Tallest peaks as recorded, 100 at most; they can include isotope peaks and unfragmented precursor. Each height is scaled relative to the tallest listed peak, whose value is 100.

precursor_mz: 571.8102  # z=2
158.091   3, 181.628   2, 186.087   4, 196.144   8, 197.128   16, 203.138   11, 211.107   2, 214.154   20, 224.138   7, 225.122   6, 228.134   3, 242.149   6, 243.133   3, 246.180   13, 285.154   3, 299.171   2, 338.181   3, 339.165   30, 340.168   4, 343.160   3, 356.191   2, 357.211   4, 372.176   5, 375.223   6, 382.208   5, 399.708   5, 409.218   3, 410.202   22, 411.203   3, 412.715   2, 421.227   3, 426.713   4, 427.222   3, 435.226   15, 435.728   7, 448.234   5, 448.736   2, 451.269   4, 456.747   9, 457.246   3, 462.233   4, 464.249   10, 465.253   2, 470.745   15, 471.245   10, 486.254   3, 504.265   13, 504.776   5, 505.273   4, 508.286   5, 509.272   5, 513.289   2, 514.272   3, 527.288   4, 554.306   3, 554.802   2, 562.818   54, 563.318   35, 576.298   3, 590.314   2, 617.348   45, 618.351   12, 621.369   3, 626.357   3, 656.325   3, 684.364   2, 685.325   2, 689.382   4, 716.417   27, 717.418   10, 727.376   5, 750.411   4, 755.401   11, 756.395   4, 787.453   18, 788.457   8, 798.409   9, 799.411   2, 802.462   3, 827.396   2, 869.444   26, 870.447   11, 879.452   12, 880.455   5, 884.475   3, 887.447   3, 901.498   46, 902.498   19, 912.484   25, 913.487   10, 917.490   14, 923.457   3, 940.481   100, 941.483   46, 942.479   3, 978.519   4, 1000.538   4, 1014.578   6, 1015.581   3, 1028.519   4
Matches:
  AALDRVENALA - secure, 99%
PTMs: none; Elemental formula: C48H83N15O17; Theoretical neutral mass: 1141.6091 Da; Mass error: -2.9 ppm; Intensity explained: 33%; Cleavages seen: 7 of 10; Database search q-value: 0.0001; Protein match: Inclusion body clearance protein IML2 (IML2, P47031); Protein's organism: Saccharomyces cerevisiae; Neutral mass: 1141.606 Da
Matched peaks: 203.138 -> y2; 299.171 -> internal-NAL; 343.160 -> internal-VEN; 426.713 -> b8-NH3^2+; 435.226 -> b8^2+; 435.728 -> b8^2+ M+1; 462.233 -> b9-NH3^2+; 470.745 -> b9^2+; 471.245 -> b9^2+ M+1; 527.288 -> b5; 626.357 -> b6; 755.401 -> b7; 869.444 -> b8; 870.447 -> b8 M+1; 887.447 -> y8; 912.484 -> a9; 913.487 -> a9 M+1; 923.457 -> b9-NH3; 940.481 -> b9; 941.483 -> b9 M+1; 942.479 -> b9 M+2; 1000.538 -> y9

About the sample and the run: The specimen is from Saccharomyces cerevisiae. Sample details: strain: BY4741; material: isolated vacuoles; genotype: vps35 deletion; time: stationary phase. For digestion, trypsin was used. Instrument: Orbitrap Eclipse (fragmentation by HCD).